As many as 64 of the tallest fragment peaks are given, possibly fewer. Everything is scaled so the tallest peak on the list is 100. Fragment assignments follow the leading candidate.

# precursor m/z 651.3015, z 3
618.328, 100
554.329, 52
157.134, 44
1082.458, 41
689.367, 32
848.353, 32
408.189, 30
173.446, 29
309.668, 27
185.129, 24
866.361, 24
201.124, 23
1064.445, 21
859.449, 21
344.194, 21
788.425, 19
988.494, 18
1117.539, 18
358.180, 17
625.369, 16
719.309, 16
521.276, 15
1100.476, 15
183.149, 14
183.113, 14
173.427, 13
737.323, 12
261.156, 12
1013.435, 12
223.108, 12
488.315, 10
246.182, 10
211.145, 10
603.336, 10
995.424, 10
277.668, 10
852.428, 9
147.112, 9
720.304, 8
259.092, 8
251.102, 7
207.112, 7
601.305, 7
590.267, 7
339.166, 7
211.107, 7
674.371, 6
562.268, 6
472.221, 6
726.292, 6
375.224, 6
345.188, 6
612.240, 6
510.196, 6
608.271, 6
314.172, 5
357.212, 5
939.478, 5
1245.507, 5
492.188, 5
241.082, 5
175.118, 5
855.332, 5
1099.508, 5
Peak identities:
147.112,y1
183.149,internal-PI-CO
201.124,a2
211.107,b2-H2O
211.145,internal-PI
223.108,internal-SY-CO
241.082,internal-EE-H2O
251.102,internal-SY
259.092,internal-EE
261.156,y2
277.668,y5-CH4SO^2+
309.668,y5^2+
339.166,b3-H2O
344.194,y3-CH4SO
345.188,y6^2+
358.180,internal-PIM(ox)
408.189,y3
472.221,internal-PIM(ox)N
510.196,internal-NHEE
521.276,y4
554.329,y5-CH4SO
590.267,b5-H2O
601.305,y5-NH3
608.271,b5
618.328,y5
625.369,y6-CH4SO
689.367,y6
719.309,b6-H2O
720.304,b6-NH3
737.323,b6
848.353,b7-H2O
852.428,y7
866.361,b7
995.424,b8-H2O
1013.435,b8
1082.458,b9-H2O
1100.476,b9
1245.507,b10-H2O
Sequence: EVQNHEEFSYAPIM(ox)NK
Confidence: 99%
Alternatives: n/a
Modifications: oxidation on M14 | Formula: C85H126N22O29S | Monoisotopic mass: 1950.8782 Da | Matched intensity: 67% | From protein: Methionyl-tRNA formyltransferase (fmt, Q182S2) | Location: 191-206 | Organism: Clostridioides difficile | Observed mass: 1950.883 Da | Residues the ladder does not order: E1-H5

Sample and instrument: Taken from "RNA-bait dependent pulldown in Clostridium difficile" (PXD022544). Organism: Clostridioides difficile 630. The sample: strain: 630; material: cell lysate; extract: RNA-bait pull-down eluate (streptavidin beads). Protein cleavage by trypsin. Mass spectrometer: Orbitrap Fusion. Fragmentation method: HCD.